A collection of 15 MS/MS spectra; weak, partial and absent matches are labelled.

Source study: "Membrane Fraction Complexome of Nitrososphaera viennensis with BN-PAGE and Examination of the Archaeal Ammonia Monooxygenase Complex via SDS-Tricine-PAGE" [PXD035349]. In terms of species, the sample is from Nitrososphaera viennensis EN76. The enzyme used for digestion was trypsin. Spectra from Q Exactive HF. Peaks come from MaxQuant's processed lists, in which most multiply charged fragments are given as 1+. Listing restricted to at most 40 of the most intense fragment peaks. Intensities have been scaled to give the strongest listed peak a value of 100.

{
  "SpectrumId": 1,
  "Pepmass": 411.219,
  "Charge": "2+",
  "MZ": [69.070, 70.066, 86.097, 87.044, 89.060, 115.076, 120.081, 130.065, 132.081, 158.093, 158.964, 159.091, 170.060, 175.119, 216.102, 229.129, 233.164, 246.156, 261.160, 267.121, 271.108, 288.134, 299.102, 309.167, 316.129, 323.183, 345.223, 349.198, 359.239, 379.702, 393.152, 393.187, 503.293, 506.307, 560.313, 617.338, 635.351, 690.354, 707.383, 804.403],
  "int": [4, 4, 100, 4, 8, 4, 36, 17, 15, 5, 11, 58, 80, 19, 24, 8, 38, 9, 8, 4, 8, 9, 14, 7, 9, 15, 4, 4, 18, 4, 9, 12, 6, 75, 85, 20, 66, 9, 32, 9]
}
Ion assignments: no ion series assigned
Best candidate: unidentified
Neutral mass: 820.423 Da

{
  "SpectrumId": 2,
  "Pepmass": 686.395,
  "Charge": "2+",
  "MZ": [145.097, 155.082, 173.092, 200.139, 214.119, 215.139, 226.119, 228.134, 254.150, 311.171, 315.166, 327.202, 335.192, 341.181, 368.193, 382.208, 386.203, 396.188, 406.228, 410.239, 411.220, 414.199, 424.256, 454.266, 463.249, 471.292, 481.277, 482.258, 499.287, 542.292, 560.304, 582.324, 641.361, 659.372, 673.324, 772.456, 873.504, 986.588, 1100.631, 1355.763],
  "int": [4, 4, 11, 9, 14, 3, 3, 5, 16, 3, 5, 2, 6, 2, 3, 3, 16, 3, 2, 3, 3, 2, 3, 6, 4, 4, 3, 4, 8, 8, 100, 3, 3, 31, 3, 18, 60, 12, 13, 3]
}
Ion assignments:
* 335.192 = y_3 +SKT
* 406.228 = y_4 +A
Best candidate: VLEIVNAQVASKT [tentative]
Neutral mass: 1370.775 Da

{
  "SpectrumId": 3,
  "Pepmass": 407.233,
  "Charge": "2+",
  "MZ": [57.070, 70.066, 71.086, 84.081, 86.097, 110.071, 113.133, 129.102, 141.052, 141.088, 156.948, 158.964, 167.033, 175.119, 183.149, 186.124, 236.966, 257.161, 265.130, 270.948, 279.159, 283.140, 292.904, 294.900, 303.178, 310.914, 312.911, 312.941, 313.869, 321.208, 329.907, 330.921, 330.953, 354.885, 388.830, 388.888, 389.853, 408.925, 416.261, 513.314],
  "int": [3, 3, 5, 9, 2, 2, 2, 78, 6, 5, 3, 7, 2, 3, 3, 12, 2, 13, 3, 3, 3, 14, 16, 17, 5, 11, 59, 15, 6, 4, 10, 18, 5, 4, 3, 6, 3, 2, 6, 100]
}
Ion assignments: no ion series assigned
Best candidate: unidentified
Neutral mass: 812.451 Da

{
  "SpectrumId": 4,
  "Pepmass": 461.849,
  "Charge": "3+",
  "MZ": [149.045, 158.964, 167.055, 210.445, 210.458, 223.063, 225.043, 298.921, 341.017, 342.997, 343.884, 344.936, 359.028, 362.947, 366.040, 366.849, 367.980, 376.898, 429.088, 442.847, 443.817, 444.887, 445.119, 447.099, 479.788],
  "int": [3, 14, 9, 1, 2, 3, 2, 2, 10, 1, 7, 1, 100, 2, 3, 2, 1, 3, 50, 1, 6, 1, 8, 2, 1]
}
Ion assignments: no ion series assigned
Best candidate: not identified
Neutral mass: 1382.525 Da

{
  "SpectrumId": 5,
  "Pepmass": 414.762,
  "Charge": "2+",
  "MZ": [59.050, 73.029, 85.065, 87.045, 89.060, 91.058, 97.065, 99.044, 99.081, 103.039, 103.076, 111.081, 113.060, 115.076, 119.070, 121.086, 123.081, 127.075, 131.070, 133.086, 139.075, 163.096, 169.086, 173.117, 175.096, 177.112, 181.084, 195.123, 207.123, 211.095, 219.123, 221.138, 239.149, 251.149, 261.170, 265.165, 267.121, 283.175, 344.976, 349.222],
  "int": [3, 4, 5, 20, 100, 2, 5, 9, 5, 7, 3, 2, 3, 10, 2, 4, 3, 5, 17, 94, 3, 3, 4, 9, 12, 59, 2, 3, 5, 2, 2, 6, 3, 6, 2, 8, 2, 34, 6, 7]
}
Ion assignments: no ion series assigned
Best candidate: none found
Neutral mass: 827.509 Da

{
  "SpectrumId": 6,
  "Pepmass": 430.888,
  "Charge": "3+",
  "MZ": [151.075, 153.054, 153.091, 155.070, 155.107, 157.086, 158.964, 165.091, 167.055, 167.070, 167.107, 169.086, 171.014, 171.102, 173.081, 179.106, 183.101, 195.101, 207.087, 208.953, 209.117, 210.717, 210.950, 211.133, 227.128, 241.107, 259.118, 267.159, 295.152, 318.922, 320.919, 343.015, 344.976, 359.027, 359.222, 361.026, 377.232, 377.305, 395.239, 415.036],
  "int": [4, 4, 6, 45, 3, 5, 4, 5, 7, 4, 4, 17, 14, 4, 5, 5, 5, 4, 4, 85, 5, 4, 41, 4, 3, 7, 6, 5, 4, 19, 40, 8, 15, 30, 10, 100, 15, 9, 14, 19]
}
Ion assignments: no ion series assigned
Best candidate: unassigned
Neutral mass: 1289.642 Da

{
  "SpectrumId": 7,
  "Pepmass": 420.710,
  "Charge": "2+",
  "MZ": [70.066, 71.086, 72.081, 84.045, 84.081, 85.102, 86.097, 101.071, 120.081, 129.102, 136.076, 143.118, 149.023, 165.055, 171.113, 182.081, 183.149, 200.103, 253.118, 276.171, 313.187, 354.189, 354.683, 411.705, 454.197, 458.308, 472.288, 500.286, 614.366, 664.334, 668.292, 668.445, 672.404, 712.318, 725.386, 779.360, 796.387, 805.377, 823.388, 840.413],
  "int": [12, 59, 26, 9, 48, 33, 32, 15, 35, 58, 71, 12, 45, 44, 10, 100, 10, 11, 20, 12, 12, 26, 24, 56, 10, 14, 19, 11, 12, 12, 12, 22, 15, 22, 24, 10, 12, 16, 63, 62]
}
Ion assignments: no ion series assigned
Best candidate: none found
Neutral mass: 839.405 Da

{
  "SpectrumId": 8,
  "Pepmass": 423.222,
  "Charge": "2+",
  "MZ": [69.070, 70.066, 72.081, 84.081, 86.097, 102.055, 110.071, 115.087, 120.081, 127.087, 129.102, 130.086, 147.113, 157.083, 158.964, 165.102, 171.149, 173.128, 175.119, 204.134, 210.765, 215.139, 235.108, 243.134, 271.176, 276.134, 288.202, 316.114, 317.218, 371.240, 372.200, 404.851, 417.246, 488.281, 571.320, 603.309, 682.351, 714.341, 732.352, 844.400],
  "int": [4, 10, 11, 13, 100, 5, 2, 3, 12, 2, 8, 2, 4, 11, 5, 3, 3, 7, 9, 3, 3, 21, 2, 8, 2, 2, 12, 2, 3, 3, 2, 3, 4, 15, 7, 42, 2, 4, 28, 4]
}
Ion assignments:
* 175.119 = y_1 +R
* 288.202 = y_2 +I
* 417.246 = y_3 +E
* 488.281 = y_4 +A
* 603.309 = y_5 +D
* 732.352 = y_6 +E
* 243.134 = b_2 +IE
* 271.176 = y_2-NH3
* 714.341 = y_6-H2O
* 215.139 = a_2
* 316.114 = internal EDA
* 86.097 = imm L/I
* 102.055 = imm E
Best candidate: IEDAEIR [confident]
Intensity explained: 65%
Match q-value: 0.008
Neutral mass: 844.429 Da

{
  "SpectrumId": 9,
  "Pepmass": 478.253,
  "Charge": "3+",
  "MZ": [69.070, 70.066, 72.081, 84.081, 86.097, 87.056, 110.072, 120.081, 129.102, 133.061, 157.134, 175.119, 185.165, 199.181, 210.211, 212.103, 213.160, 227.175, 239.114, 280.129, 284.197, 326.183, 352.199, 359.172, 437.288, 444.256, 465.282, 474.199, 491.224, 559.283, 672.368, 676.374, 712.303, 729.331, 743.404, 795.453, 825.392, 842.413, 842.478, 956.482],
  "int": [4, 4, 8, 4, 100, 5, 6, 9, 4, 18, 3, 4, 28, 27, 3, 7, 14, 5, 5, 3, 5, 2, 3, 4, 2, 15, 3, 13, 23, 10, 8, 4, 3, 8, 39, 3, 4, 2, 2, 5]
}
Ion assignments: no ion series assigned
Best candidate: not identified
Neutral mass: 1431.737 Da

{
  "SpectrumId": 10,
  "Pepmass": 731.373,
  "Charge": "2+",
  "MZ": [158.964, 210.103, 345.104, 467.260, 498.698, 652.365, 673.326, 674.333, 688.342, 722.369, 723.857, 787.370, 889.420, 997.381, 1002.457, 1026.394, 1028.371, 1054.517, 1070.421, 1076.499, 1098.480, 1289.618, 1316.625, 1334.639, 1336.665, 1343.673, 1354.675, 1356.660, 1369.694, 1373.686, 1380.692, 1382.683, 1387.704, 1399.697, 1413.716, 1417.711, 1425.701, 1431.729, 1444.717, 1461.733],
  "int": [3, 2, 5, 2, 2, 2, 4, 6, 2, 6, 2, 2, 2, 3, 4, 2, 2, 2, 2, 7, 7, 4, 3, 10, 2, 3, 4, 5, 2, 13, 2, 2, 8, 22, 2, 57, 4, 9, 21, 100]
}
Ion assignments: no ion series assigned
Best candidate: no reliable match
Neutral mass: 1460.731 Da

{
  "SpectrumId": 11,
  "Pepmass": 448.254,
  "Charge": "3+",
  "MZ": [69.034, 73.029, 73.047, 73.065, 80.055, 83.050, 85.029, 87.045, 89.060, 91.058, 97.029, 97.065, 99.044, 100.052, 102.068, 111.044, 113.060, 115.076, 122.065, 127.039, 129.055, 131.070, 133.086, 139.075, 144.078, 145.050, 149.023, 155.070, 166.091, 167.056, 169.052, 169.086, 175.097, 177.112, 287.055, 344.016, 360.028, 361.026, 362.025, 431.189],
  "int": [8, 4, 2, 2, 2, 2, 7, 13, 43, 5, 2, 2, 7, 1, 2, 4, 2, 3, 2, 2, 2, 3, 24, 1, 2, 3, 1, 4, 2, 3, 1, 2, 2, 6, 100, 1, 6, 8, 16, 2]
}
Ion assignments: no ion series assigned
Best candidate: unassigned
Neutral mass: 1341.740 Da

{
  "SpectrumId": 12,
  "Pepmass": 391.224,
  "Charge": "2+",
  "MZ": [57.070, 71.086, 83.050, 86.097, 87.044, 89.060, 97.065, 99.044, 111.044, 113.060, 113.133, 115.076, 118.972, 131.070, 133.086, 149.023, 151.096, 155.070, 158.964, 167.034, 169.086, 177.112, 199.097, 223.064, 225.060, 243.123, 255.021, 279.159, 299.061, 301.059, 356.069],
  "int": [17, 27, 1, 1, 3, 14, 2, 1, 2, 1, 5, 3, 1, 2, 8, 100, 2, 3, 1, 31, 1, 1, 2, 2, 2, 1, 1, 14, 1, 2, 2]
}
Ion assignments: no ion series assigned
Best candidate: unassigned
Neutral mass: 780.433 Da

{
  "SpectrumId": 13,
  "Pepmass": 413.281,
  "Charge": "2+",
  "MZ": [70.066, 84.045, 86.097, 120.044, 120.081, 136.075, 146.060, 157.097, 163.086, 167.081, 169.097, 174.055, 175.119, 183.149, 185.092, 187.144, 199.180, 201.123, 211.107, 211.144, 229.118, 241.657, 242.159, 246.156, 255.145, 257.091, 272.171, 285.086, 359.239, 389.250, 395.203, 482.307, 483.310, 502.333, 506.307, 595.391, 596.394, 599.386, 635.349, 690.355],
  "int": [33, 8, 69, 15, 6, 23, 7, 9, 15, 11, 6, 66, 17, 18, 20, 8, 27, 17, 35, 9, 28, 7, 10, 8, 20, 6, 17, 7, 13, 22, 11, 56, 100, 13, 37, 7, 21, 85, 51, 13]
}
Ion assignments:
* 175.119 = y_1 +R
* 389.250 = y_3 +TI
* 502.333 = y_4 +I
* 599.386 = y_5 +P
* 199.180 = a_2
* 70.066 = imm P
* 86.097 = imm L/I
Best candidate: LLPITIR [leaning]
Neutral mass: 824.547 Da

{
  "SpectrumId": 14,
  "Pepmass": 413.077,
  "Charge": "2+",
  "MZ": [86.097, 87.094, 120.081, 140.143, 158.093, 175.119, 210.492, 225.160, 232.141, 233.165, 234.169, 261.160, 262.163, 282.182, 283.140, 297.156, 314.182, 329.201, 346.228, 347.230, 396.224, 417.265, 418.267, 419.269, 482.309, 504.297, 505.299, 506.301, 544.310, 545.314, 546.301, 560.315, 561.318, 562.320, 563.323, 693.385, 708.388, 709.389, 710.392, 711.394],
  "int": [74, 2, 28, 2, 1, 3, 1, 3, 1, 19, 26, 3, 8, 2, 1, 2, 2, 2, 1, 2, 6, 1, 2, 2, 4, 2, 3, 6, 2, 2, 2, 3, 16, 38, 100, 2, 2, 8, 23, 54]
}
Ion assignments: no ion series assigned
Best candidate: no confident match
Neutral mass: 824.139 Da

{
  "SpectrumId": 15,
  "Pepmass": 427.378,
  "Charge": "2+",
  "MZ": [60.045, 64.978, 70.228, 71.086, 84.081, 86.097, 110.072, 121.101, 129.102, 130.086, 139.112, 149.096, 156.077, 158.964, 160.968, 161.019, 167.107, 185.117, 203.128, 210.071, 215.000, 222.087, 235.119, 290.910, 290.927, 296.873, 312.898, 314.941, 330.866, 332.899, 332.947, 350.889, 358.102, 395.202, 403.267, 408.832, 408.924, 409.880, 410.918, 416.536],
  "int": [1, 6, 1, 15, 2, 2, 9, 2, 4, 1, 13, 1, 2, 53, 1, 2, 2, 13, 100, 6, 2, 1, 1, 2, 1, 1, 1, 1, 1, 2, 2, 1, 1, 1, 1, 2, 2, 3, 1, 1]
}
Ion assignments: no ion series assigned
Best candidate: unassigned
Neutral mass: 852.741 Da